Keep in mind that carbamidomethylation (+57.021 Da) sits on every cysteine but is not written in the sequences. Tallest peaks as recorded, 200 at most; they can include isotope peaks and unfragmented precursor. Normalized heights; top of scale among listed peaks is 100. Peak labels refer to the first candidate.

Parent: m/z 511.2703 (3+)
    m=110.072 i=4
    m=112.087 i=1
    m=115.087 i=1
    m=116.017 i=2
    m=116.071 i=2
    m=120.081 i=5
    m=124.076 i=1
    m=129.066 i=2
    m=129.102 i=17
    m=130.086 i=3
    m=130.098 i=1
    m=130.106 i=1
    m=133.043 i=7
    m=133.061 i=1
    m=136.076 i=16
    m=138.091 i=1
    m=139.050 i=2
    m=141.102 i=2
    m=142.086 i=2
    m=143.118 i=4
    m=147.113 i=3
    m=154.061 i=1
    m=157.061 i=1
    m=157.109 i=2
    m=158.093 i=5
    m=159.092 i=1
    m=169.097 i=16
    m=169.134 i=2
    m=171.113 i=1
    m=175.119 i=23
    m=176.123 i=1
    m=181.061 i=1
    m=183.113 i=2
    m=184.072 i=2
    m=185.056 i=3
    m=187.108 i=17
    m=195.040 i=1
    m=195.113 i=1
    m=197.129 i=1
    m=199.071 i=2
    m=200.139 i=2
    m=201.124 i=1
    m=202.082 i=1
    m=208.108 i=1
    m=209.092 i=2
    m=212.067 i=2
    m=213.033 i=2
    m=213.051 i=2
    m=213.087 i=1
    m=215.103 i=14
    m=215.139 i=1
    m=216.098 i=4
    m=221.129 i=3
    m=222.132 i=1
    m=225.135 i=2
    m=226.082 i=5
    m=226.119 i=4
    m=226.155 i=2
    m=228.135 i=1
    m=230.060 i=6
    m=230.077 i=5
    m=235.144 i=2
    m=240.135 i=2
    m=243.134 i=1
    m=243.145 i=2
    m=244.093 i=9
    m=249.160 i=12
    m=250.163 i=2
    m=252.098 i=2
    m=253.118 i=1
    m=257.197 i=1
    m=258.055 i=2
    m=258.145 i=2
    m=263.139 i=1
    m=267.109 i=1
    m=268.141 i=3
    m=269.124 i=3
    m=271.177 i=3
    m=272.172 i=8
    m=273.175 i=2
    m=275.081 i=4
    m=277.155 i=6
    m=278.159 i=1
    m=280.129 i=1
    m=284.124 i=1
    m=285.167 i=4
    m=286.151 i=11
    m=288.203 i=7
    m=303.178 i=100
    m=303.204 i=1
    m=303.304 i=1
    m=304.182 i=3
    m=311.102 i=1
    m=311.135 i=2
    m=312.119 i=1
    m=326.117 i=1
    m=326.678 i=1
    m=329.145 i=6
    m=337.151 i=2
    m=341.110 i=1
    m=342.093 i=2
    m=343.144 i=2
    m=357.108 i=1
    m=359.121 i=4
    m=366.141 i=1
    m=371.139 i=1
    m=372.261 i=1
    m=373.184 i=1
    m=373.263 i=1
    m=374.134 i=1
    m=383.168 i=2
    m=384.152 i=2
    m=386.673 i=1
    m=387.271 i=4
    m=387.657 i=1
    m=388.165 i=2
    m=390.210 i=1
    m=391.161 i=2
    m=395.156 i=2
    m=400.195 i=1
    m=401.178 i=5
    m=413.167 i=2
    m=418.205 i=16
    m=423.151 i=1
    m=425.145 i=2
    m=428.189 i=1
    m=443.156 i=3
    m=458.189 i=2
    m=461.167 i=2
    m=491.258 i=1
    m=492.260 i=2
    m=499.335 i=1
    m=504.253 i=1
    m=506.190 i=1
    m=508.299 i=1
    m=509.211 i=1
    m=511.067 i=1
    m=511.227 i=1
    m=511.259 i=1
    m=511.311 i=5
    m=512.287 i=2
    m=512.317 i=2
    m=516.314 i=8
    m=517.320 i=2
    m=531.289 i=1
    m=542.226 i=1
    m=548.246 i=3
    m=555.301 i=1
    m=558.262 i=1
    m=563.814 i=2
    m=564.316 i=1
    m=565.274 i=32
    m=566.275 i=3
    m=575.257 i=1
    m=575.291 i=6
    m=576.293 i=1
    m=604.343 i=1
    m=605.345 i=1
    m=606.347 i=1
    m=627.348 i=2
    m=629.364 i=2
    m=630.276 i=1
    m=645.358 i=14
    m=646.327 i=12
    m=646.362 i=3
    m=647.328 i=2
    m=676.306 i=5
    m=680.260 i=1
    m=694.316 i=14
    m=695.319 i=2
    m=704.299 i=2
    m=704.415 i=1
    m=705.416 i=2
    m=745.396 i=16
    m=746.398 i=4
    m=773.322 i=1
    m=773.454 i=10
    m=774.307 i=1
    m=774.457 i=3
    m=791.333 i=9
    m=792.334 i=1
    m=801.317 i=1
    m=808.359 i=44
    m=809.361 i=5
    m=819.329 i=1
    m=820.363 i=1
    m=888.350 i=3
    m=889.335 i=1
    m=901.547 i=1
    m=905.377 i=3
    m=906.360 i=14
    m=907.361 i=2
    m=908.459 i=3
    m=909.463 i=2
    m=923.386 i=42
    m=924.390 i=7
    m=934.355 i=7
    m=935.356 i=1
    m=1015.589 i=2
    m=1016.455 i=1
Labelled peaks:
ion	m/z
y1	175.12
y5	645.36
y6	773.45
y4	516.31
a1	133.04
y2	288.20
y1-NH3	158.09
b2	275.08
y3	387.27
y5 isotope	646.36
y6 isotope	774.46
y2-NH3	271.18
b2-NH3	258.06
y1-H2O	157.11
y8	1015.59
y4 isotope	517.32
y9-H2O++	563.81
y10++	629.36
y5-H2O	627.35
b3	388.17
y9-H2O++ isotope	564.32
y7	901.55
y8++	508.30
b3-NH3	371.14
immonium R-NH3	112.09
y1 isotope	176.12
Top candidate: CNLENKKEEVLR
Probability: 0.90
Next best: none
PTMs: only the fixed ones | Theoretical neutral mass: 1530.7824 Da | Precursor error: +4.3 ppm | Share of listed intensity explained: 13% | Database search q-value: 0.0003 | Species: Mus musculus | Residues the ladder does not order: C1-N2
Likely co-fragmented peptide: VDNEFDQR (2+, m/z 511.73): b2 215.10, y2 303.18, b3 329.15, y3 418.21, b4 458.19, y4 565.27, y5 694.32, y6 808.36, y7 923.39

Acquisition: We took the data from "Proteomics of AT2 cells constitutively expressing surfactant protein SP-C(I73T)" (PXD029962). The material is from Mus musculus. The sample: strain: C57BL/6J; material: isolated lung alveolar type 2 cells; genotype: wild type (WT/CreERT). Peptides were produced with trypsin as the protease. Spectra were recorded on Q Exactive HF using HCD fragmentation.